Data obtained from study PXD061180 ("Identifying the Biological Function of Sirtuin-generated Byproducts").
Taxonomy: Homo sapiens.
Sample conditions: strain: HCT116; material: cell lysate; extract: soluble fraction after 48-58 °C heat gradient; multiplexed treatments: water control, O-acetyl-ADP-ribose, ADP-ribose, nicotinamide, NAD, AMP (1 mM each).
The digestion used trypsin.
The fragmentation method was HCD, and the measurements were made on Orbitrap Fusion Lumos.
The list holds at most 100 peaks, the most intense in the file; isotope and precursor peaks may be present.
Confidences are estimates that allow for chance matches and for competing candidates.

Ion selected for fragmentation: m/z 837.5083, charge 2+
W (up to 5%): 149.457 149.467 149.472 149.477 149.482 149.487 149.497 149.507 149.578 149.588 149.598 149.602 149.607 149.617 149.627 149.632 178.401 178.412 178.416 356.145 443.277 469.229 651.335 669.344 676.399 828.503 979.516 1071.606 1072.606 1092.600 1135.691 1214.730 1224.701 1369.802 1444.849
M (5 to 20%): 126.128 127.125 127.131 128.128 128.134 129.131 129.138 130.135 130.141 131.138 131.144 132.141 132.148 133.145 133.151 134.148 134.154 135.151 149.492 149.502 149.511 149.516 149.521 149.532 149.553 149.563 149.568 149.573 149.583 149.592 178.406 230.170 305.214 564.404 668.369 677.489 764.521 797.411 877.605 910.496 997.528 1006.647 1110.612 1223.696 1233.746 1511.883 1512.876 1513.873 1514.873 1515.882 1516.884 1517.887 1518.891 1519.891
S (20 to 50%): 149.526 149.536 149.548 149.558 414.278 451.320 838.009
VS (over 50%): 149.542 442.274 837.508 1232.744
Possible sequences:
- [TMTpro]-HPEELSLLK[TMTpro], almost certain, 99%
Modifications: a TMTpro tag on the N-terminus and a TMTpro tag on K9
Molecular formula: C64[13C]14H130N14[15N]4O21
Matched intensity: 58%
Bond coverage: 8 of 8
Source protein: Fermitin family homolog 2 (FERMT2, Q96AC1)
Residues: 134-142
Protein's organism: Homo sapiens
Precursor neutral mass: 1673.002 Da
Residues whose order the peaks leave open: none
Peak identities:
precursor^2 837.51
b1 442.27
y8 1232.74
a1 414.28
precursor^2+i 838.01
y1 451.32
reporter ion 127.13
reporter ion 126.13
reporter ion 129.14
reporter ion 131.14
y8+i 1233.75
y2 564.40
reporter ion 133.15
reporter ion 130.14
reporter ion 132.14
reporter ion 128.13
reporter ion 132.15
reporter ion 134.15
reporter ion 129.13
reporter ion 133.15
y4 764.52
reporter ion 128.13
reporter ion 131.14
reporter ion 134.15
reporter ion 130.14
reporter ion 127.13
reporter ion 135.15
b8 1223.70
y5 877.61
intact tag 305.21
b4 797.41
b5 910.50
y3 677.49
y6 1006.65
b6 997.53
b7 1110.61
b3 668.37
b1+i 443.28
b7-H2O 1092.60
b6-H2O 979.52
y8-H2O 1214.73
int PEE 356.15
int PEEL 469.23
precursor-H2O^2 828.50
b8+i 1224.70
int PEELSL 669.34
y7 1135.69